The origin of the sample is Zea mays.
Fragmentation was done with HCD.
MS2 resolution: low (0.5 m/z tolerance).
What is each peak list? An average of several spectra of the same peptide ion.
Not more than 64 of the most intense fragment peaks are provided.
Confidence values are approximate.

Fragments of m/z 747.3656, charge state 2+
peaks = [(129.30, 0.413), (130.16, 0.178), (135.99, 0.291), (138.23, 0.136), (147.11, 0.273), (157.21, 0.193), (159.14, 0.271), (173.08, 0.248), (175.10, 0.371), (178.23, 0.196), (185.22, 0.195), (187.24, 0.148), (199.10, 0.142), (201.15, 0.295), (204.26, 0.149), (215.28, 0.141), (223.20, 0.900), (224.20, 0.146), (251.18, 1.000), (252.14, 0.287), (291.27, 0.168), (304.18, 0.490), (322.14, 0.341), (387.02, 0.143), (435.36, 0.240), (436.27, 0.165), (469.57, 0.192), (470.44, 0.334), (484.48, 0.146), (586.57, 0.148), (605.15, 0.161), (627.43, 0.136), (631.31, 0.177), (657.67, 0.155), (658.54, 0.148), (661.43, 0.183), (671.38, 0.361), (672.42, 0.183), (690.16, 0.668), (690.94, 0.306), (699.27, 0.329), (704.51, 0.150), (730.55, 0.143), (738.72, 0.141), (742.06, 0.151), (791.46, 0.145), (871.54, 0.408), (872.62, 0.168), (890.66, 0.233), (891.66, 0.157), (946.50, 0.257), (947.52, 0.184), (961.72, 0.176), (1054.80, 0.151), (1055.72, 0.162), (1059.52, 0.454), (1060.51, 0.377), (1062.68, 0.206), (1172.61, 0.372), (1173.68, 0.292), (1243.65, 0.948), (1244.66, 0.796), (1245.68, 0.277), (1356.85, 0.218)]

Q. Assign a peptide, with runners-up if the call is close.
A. HLAILC[+57.0215]DTMTYR
Certainty: 0.99

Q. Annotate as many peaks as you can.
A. b2 (251.18), y10 (1243.65), a2 (223.20), y10 M+1 (1244.66), b3-H2O (304.18), y8 (1059.52), y8 M+1 (1060.51), y9 (1172.61), y1 (175.10), y5 (671.38), b3 (322.14), y9 M+1 (1173.68), imm. Y (135.99), y7 (946.50), b4 (435.36), y11 (1356.85), y1-H2O (157.21), y7 M+1 (947.52), y5 M+1 (672.42)

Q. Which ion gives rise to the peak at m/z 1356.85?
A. That peak, m/z 1356.85, is y11: the last 11 residues (LAILCDTMTYR), charge 1+.

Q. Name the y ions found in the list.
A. y1, y5, y7, y8, y9, y10 and y11.

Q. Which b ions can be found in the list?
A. b2, b3 and b4.